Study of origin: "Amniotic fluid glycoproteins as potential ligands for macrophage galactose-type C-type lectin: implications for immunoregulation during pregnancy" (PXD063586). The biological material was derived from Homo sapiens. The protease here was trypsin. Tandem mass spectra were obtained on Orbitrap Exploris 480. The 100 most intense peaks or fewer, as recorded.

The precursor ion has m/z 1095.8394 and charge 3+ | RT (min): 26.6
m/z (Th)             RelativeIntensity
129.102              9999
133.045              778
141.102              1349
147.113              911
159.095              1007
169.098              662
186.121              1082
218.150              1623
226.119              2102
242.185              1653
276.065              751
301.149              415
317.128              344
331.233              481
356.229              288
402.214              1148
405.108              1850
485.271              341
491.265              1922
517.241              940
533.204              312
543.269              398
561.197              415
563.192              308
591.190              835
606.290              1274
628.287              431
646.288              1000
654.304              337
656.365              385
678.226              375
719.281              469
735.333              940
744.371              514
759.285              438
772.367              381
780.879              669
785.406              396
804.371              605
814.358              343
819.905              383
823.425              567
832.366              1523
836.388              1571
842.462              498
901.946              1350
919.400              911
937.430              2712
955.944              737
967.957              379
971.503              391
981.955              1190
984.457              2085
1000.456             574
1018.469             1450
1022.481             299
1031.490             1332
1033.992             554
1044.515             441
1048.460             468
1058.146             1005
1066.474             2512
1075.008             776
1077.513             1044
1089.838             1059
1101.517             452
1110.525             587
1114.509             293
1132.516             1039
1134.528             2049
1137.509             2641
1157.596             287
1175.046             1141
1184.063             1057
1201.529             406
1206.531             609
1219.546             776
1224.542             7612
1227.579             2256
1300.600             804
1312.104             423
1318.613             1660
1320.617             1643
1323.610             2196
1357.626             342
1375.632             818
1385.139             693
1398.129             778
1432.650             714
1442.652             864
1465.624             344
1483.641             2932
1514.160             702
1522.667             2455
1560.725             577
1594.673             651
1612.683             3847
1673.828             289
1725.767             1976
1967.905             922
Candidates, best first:
1. LKC[+57.0215]DEWSVNSVGK[+57.0215]IEC[+57.0215]VSAETTEDC[+57.0215]IAK | fairly confident
PTMs: carbamidomethylation on C3, carbamidomethylation on K13, carbamidomethylation on C16 and carbamidomethylation on C25
Molecular formula: C136H221N37O51S3
Calculated mass: 3284.4999 Da
Precursor error: -1.1 ppm
Intensity explained: 86%
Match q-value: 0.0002
Source protein: Serotransferrin (TF, P02787)
Location: 372-399
Protein's organism: Homo sapiens
Precursor neutral mass: 3284.496 Da
Identified fragments: 147.113 [y1], 218.150 [y2], 331.233 [y3], 491.265 [y4], 606.290 [y5], 735.333 [y6], 836.388 [y7], 937.430 [y8], 1066.474 [y9], 1137.509 [y10], 1224.542 [y11], 1323.610 [y12], 1483.641 [y13], 1612.683 [y14], 1725.767 [y15], 955.944 [y16(2+)], 1967.905 [y17], 984.457 [y17(2+)], 1033.992 [y18(2+)], 1077.513 [y19(2+)], 1134.528 [y20(2+)], 1184.063 [y21(2+)], 1227.579 [y22(2+)], 1320.617 [y23(2+)], 1385.139 [y24(2+)], 1442.652 [y25(2+)], 1522.667 [y26(2+)], 1058.146 [y27(3+)], 242.185 [b2], 402.214 [b3], 517.241 [b4], 646.288 [b5], 832.366 [b6], 919.400 [b7], 1018.469 [b8], 1132.516 [b9], 1219.546 [b10], 1318.613 [b11], 1375.632 [b12], 780.879 [b13(2+)], 1673.828 [b14], 901.946 [b15(2+)], 981.955 [b16(2+)], 1031.490 [b17(2+)], 1075.008 [b18(2+)], 1110.525 [b19(2+)], 1175.046 [b20(2+)], 1398.129 [b24(2+)], 129.102 [y1-H2O], 1048.460 [y9-H2O], 1206.531 [y11-H2O], 1465.624 [y13-H2O], 1594.673 [y14-H2O], 1312.104 [y23-NH3(2+)], 1514.160 [y26-NH3(2+)], 814.358 [b6-H2O], 1000.456 [b8-H2O], 1114.509 [b9-H2O], 1201.529 [b10-H2O], 1300.600 [b11-H2O], 1357.626 [b12-H2O], 772.367 [b13-NH3(2+)], 1022.481 [b17-H2O(2+)], 1101.517 [b19-H2O(2+)], 804.371 [a6], 1089.838 [precursor-H2O(3+)], 276.065 [internal C[+57.0215]D], 301.149 [internal SVN], 356.229 [internal GK[+57.0215]I], 405.108 [internal C[+57.0215]DE], 485.271 [internal GK[+57.0215]IE], 533.204 [internal KC[+57.0215]DE], 591.190 [internal C[+57.0215]DEW]